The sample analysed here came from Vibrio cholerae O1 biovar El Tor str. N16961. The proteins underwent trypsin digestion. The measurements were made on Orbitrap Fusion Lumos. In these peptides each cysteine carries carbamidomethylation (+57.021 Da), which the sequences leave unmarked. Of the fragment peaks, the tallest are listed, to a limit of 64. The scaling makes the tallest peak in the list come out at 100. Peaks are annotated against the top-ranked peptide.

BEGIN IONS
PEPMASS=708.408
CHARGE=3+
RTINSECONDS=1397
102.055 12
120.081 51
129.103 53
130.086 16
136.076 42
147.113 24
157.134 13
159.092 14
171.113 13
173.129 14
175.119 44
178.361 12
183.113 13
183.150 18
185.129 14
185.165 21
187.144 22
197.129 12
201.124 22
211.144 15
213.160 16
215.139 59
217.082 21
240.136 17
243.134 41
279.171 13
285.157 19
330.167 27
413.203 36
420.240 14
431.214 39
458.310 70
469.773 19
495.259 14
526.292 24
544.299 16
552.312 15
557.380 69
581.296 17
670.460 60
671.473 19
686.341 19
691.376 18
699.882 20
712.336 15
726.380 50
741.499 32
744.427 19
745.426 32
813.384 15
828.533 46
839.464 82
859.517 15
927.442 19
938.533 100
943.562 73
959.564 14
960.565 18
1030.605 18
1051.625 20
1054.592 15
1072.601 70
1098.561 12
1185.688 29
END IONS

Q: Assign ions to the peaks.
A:
y1 +R 175.119
y4 +GII 458.310
y5 +V 557.380
y6 +I 670.460
y7 +A 741.499
y8 +S 828.533
y9 +D 943.562
y10 +E 1072.601
y11 +I 1185.688
b3 +NGL 285.157
b7 726.380
b8 +I 839.464
b8^2+ 420.240
b9 +V 938.533
b9^2+ 469.773
b10 +I 1051.625
y10-18 1054.592
internal AI-28 157.134
internal GL 171.113
internal AI 185.129
internal IV-28 185.165
internal IV 213.160
internal EI-28 215.139
internal SE 217.082
internal EI 243.134
internal SEI 330.167
internal PSEIV 526.292
imm. E 102.055

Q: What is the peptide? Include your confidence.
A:
* NGLKPSEIVIEDSAIVGIIR | confident

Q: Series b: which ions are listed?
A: b3, b7, b8, b9 and b10.

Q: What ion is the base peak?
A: The annotation at m/z 938.533 is b9, which stands for the first 9 residues (NGLKPSEIV), charge 1+.

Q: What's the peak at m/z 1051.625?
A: The peak at m/z 1051.625 is the ion b10, which here means the first 10 residues (NGLKPSEIVI), charge 1+.

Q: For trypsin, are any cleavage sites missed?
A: No.